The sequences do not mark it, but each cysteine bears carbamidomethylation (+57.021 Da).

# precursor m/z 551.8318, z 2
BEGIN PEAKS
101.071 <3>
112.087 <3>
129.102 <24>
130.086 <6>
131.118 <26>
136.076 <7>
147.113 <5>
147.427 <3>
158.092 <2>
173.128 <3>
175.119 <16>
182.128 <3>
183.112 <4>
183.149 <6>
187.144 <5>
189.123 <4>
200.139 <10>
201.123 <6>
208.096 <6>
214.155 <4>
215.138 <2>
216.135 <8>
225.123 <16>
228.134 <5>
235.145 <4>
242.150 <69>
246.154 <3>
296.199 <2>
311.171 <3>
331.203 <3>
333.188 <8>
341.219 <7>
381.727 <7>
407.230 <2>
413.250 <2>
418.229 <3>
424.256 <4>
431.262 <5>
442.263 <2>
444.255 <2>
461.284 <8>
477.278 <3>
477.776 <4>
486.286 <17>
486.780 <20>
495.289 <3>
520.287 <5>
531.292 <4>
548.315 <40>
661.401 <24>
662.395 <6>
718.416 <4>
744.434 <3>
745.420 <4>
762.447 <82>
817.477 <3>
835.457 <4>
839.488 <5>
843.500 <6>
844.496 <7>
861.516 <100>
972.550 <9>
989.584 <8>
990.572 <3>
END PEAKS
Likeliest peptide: IQVTISKSAR
Confidence in the match: 99%
Modifications: none
Calculated mass: 1101.6506 Da
Error: -1.4 ppm
Bonds covered: 9 of 9
Measured neutral mass: 1101.649 Da
Residues whose order the peaks leave open: none
Fragment annotation: {"immonium Q": 101.071, "immonium R-17": 112.087, "y1-17": 158.092, "internal VT-28": 173.128, "y1": 175.119, "internal VT-18": 183.112, "internal TI-28": 187.144, "internal QV-28": 200.139, "internal VT": 201.123, "a2": 214.155, "internal TI": 215.138, "internal SK": 216.135, "b2-17": 225.123, "internal QV": 228.134, "b2": 242.150, "y2": 246.154, "y6^2+": 331.203, "y3": 333.188, "b3": 341.219, "y7^2+": 381.727, "b4-18": 424.256, "y8^2+": 431.262, "b4": 442.263, "y4-17": 444.255, "y4": 461.284, "y9-18^2+": 486.286, "y9-17^2+": 486.780, "y9^2+": 495.289, "y5-17": 531.292, "y5": 548.315, "y6": 661.401, "y7-18": 744.434, "y7-17": 745.420, "y7": 762.447, "y8-18": 843.500, "y8-17": 844.496, "y8": 861.516, "y9-17": 972.550}

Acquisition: Sample details: run type: standard. Ion dissociation was performed by HCD. Source: synthetic peptides.